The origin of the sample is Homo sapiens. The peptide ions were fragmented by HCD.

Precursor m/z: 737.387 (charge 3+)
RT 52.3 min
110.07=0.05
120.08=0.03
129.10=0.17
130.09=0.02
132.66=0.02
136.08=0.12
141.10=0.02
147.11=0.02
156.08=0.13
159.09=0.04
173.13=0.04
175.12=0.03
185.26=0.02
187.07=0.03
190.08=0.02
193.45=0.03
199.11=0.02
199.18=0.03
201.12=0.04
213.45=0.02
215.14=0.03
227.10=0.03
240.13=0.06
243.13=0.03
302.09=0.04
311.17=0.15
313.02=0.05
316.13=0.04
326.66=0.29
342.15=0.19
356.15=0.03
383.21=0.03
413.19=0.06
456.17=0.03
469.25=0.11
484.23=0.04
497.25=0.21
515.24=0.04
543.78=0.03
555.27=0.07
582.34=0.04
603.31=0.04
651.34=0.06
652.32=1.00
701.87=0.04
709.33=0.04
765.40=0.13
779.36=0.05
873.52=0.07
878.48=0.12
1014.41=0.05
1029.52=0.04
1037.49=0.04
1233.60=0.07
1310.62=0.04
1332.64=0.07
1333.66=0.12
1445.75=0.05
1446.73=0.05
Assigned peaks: 110.07: H immonium, 136.08: Y immonium, 156.08: y1, 159.09: W immonium, 187.07: int. EG, 240.13: int. PAA, 302.09: int. GED, 311.17: int. PAAA, 326.66: y6++, 342.15: y2, 383.21: y7++, 413.19: y3, 469.25: b9-H2O++, 484.23: y4, 497.25: int. PAAAW, 555.27: y5, 652.32: y6, 765.40: y7, 878.48: y8, 1233.60: b11, 1332.64: b12, 1445.75: b13
Hits:
1) LKEGLVEGEDYVLLPAAAWH (confidence 0.90)
Chemical formula: C103H156N24O30
Backbone bonds with an ion: 9 of 19
Source protein: Ubiquitin carboxyl-terminal hydrolase 11 (USP11, P51784)
Residues: 145-164
Organism: Homo sapiens
Order not shown by the fragments: L1-Y11